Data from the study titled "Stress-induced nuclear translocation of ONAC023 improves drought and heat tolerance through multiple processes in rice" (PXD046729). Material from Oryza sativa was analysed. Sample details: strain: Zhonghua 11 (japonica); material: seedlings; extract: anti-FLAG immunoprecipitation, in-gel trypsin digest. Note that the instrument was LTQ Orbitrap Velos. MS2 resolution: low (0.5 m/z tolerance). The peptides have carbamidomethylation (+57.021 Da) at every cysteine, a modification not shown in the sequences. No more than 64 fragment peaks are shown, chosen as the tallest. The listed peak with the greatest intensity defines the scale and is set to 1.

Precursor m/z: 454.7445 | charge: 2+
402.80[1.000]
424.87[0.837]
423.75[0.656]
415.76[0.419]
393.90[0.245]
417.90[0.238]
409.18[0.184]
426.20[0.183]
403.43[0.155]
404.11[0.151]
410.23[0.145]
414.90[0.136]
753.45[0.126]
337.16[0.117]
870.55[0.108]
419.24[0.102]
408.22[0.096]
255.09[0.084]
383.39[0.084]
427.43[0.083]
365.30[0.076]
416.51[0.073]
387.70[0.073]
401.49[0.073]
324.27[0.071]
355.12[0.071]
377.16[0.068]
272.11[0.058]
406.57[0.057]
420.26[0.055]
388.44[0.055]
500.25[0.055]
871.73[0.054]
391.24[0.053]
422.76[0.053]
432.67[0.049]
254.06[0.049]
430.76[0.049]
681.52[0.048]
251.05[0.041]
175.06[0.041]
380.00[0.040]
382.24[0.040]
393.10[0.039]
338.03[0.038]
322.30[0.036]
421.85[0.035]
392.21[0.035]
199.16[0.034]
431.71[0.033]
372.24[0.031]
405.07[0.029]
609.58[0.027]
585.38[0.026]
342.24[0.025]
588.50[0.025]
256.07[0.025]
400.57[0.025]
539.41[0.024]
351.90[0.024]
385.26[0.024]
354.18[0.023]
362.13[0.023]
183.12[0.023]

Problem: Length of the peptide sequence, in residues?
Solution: 7 amino acid residues.

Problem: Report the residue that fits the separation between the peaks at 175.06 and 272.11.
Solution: Observed 97.05, residue mass 97.05, matched to proline (P).

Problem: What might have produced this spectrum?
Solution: {"RS[Phospho]TVIPR": 0.85, "RST[Phospho]VIPR": 0.15}

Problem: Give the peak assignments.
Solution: 424.87 is b3, 426.20 is b4-H3PO4, 408.22 is b3-NH3, 255.09 is y2-NH3, 324.27 is b2, 272.11 is y2, 175.06 is y1, 585.38 is y5, 539.41 is b5-H3PO4, 385.26 is y3

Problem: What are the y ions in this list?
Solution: y1, y2, y3 and y5.

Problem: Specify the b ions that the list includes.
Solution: b2 and b3.

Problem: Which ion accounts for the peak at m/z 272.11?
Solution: m/z 272.11 is assigned as y2, that is, the last 2 residues (PR), charge 1+.